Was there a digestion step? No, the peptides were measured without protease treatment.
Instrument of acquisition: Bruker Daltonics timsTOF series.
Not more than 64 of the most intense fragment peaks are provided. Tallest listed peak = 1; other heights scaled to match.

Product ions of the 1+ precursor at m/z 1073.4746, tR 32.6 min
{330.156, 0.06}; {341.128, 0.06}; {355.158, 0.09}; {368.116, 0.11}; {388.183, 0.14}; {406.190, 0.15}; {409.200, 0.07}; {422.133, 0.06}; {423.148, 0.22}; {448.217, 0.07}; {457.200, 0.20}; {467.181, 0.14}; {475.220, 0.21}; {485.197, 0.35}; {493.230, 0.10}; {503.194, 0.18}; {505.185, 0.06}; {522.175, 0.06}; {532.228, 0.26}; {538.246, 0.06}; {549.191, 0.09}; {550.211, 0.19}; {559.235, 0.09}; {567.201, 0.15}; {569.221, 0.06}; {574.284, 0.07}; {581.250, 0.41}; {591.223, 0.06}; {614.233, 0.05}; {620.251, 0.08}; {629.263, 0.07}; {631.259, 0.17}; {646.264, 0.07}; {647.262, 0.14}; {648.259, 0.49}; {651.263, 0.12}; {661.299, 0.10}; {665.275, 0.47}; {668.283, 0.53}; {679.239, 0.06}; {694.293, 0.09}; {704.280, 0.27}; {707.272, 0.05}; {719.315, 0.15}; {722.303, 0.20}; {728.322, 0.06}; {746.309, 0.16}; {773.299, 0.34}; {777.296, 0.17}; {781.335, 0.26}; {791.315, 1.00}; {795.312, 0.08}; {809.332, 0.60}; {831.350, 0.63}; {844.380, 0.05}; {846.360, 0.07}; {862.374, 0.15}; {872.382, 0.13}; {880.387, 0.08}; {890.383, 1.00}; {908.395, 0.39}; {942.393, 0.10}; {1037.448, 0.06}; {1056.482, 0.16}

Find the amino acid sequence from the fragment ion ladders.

Precursor at m/z 1073.4746 and 1+, hence neutral mass 1072.467 Da.

In the y series, reading runs from the C-terminus and begins at water plus a proton (19.018):
y? 409.200: +390.182 = a gap (residues unknown)
y? 581.250: +172.050 = a gap consistent with D + G
y? 668.283: +87.033 = S
y? 831.350: +163.067 = Y
Step from the final y ion to the whole peptide (MH+): 242.12 = a gap consistent with E + L/I, or K + N

b ions: N-terminus first, starting mass one proton (1.007):
b? 406.190: +405.183 = a gap (residues unknown)
b? 493.230: +87.040 = S
b? 665.275: +172.045 = a gap consistent with D + G
b? 722.303: +57.028 = G
b? 809.332: +87.029 = S
b? 908.395: +99.063 = V
Final b -> MH+ less water: 147.07 = F

Putting the steps together: (242.12 Da)YS(172.045 Da)GSVF. This is not a full sequence.

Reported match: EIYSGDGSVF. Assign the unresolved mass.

242.12 Da is EI, whose residues add up to 242.127.
172.045 Da is GD, whose residues add up to 172.048.
Peptide mass: 1072.471 Da (calculated).

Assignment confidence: high, 99%
Fragment matches: 791.315 (b8-H2O); 890.383 (b9-H2O); 831.350 (y8); 809.332 (b8); 668.283 (y7); 665.275 (b6); 581.250 (y6); 908.395 (b9); 704.280 (b7-H2O); 532.228 (b5-H2O); 781.335 (a8); 423.148 (internal YSGD); 722.303 (b7); 1056.482 (prec-NH3); 406.190 (b3); 647.262 (b6-H2O); 493.230 (b4); 694.293 (a7); 409.200 (y4)